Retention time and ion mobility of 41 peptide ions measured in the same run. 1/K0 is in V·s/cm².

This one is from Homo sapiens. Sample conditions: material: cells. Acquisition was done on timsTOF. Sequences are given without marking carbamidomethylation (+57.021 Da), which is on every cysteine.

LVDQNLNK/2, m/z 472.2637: 10.7 min, 1/K0 0.814
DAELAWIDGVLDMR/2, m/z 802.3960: 87.5 min, 1/K0 1.062
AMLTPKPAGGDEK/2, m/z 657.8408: 11.8 min, 1/K0 0.968
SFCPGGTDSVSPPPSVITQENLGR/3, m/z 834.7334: 53.1 min, 1/K0 0.966
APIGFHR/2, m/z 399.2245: 13.0 min, 1/K0 0.775
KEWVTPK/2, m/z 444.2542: 10.5 min, 1/K0 0.824
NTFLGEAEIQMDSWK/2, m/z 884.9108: 72.4 min, 1/K0 1.100
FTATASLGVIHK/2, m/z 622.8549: 33.6 min, 1/K0 1.009
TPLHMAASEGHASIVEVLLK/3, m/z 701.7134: 58.0 min, 1/K0 0.989
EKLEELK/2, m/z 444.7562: 10.1 min, 1/K0 0.807
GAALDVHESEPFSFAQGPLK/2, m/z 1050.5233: 57.7 min, 1/K0 1.253
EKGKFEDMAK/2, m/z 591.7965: 7.6 min, 1/K0 0.912
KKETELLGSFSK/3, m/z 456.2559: 23.0 min, 1/K0 0.766
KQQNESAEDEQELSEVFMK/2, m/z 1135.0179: 47.4 min, 1/K0 1.227
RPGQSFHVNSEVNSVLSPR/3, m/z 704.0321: 34.0 min, 1/K0 0.935
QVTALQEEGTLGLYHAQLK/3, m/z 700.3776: 49.4 min, 1/K0 0.992
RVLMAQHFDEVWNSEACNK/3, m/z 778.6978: 41.5 min, 1/K0 0.937
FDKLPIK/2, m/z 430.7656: 24.1 min, 1/K0 0.824
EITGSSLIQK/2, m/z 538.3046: 26.7 min, 1/K0 0.870
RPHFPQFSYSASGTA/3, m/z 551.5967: 37.1 min, 1/K0 0.787
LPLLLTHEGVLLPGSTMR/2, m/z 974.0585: 71.3 min, 1/K0 1.237
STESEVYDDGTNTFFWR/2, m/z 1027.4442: 63.3 min, 1/K0 1.172
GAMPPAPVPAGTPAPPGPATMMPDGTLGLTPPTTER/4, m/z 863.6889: 75.7 min, 1/K0 1.124
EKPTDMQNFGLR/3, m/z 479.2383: 30.9 min, 1/K0 0.765
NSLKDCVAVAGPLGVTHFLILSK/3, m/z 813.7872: 73.1 min, 1/K0 1.131
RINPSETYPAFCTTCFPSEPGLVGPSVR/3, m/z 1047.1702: 63.3 min, 1/K0 1.059
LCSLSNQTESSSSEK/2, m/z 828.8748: 11.4 min, 1/K0 1.064
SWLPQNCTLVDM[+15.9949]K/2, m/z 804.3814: 48.0 min, 1/K0 1.062
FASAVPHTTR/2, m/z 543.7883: 11.1 min, 1/K0 0.886
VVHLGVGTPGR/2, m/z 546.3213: 19.9 min, 1/K0 0.894
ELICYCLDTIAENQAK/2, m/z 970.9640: 58.5 min, 1/K0 1.149
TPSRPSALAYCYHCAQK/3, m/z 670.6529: 17.8 min, 1/K0 0.958
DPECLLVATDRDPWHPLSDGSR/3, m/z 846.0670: 58.1 min, 1/K0 1.008
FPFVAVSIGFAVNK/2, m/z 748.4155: 81.8 min, 1/K0 1.050
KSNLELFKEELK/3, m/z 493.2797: 34.9 min, 1/K0 0.832
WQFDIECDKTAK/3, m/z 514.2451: 39.8 min, 1/K0 0.817
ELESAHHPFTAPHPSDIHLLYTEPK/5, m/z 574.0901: 42.1 min, 1/K0 0.919
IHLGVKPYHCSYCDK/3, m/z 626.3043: 16.6 min, 1/K0 0.889
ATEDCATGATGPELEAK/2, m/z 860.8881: 19.4 min, 1/K0 1.069
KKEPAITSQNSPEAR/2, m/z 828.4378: 7.1 min, 1/K0 1.058
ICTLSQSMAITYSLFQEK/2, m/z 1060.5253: 80.3 min, 1/K0 1.233